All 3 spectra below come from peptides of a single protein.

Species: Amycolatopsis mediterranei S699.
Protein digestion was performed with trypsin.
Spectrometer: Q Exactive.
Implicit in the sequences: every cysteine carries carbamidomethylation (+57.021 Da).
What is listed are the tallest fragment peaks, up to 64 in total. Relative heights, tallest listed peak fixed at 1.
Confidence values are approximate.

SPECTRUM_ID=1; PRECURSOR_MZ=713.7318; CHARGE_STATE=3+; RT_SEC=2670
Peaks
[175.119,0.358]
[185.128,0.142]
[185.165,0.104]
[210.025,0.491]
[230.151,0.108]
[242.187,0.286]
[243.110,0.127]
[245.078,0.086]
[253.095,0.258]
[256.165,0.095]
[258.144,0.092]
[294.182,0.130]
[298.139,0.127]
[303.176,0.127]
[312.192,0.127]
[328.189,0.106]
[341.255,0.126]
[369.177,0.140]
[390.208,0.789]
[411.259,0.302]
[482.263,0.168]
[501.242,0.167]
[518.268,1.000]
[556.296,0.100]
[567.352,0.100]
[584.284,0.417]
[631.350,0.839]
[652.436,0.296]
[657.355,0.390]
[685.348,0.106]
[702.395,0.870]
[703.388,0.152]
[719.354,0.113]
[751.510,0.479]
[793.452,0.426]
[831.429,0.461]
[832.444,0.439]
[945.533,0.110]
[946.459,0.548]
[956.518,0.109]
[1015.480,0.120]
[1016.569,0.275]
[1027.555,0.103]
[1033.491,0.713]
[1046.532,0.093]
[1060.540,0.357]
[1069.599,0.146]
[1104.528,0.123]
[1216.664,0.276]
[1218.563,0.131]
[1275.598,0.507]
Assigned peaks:
- 175.119: y1 +R
- 303.176: y3 +GA
- 390.208: y4 +S
- 518.268: y5 +Q
- 631.350: y6 +L
- 702.395: y7 +A
- 831.429: y8 +E
- 946.459: y9 +D
- 1033.491: y10 +S
- 1104.528: y11 +A
- 1218.563: y13 +GG
- 1275.598: y14 +G
- 242.187: b2 +IK
- 341.255: b3 +V
- 652.436: b6 +PTL
- 751.510: b7 +V
- 501.242: y5-NH3
- 1015.480: y10-H2O
- 185.128: int(AL)
- 243.110: int(GGGA)
- 245.078: int(DE)
- 294.182: int(PTL-H2O)
- 312.192: int(PTL)
- 411.259: int(VPTL)
Possible sequences:
1. IKVPTLVIGGGASDEALQSGAR (0.99)

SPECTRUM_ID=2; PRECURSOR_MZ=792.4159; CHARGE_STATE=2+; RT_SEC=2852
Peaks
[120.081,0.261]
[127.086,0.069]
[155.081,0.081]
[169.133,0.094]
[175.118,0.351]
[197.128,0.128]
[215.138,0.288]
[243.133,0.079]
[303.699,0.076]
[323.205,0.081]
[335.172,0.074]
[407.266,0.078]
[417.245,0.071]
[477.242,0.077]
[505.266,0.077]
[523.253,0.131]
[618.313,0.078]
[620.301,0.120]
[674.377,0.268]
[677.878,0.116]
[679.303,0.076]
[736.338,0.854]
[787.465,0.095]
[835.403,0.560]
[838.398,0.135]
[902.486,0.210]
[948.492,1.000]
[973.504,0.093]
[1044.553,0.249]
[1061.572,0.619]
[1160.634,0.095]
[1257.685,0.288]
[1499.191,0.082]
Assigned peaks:
- 175.118: y1 +R
- 679.303: y6
- 736.338: y7 +G
- 835.403: y8 +V
- 948.492: y9 +L
- 1061.572: y10 +I
- 1160.634: y11 +V
- 1257.685: y12 +P
- 677.878: y13(2+) +P
- 523.253: b6
- 1044.553: y10-NH3
- 618.313: b7-H2O
- 127.086: int(GP-CO)
- 155.081: int(GP)
- 169.133: int(PV-CO)
- 197.128: int(PV)
- 407.266: int(PPVI)
- 120.081: Imm-F
Possible sequences:
1. GDGPPVILVGGAFNDR (0.99)

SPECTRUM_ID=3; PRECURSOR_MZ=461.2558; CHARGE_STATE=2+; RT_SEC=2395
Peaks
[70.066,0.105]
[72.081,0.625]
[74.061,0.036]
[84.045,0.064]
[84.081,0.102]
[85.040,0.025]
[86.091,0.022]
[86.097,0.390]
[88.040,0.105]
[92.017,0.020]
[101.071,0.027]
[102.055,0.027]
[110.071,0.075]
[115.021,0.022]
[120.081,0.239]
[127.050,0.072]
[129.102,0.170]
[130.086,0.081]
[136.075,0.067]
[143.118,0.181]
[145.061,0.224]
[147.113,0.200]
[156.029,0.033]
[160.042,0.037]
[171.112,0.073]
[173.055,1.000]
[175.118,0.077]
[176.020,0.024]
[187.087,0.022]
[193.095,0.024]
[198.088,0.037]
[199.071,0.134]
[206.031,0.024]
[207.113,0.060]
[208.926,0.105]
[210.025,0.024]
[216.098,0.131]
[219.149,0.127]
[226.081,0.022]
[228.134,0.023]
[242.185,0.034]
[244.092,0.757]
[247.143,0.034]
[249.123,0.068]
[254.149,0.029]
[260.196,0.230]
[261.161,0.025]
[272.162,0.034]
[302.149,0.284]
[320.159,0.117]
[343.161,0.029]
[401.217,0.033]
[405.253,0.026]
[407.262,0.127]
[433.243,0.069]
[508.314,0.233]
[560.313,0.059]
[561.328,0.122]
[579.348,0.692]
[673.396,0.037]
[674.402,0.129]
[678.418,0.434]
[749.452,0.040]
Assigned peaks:
- 147.113: y1 +K
- 260.196: y2 +L
- 407.262: y3 +F
- 508.314: y4 +T
- 579.348: y5 +A
- 678.418: y6 +V
- 749.452: y7 +A
- 173.055: b2 +DG
- 244.092: b3 +A
- 343.161: b4 +V
- 129.102: y1-H2O
- 130.086: y1-NH3
- 242.185: y2-H2O
- 226.081: b3-H2O
- 88.040: a1
- 145.061: a2
- 216.098: a3
- 143.118: int(AV-CO)
- 171.112: int(AV)
- 228.134: int(GAV)
- 249.123: int(TF)
- 254.149: int(VAT-H2O)
- 261.161: int(FL)
- 272.162: int(VAT)
- 302.149: int(ATF-H2O)
- 320.159: int(ATF)
- 433.243: int(ATFL)
- 72.081: Imm-V
- 74.061: Imm-T
- 84.081: Imm-K-NH3
- 86.097: Imm-L/I
- 120.081: Imm-F
Possible sequences:
1. DGAVATFLK (0.99)

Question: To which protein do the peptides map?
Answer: Alpha/beta hydrolase (RAM_08885, A0A9R0NTE4).

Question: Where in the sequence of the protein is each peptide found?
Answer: GDGPPVILVGGAFNDR (17-32), DGAVATFLK (141-149), IKVPTLVIGGGASDEALQSGAR (198-219).

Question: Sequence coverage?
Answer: Covered residues: 47/265 (18%).